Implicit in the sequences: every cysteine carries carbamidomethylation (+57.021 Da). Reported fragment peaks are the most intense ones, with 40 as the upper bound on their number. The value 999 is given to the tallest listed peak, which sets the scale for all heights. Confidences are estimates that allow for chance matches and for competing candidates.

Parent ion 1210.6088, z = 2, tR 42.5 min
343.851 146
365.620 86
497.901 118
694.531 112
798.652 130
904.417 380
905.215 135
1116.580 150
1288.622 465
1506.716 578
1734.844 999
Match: LGSEVTVVEFAGDIVPSMDGEIR
Estimated confidence: 60%
Observed mass: 2419.203 Da
Peaks accounted for:
904.417,y8
1116.580,y10
1288.622,y12
1506.716,y14
1734.844,y16

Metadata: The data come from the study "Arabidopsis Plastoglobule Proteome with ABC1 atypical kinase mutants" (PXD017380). The sample was prepared from Arabidopsis thaliana. Sample details: strain: Col-0; time: 2.5 weeks growth; medium: soil, 16 hour photoperiod. Proteins were cut into peptides with trypsin. Analysis was carried out on Q Exactive.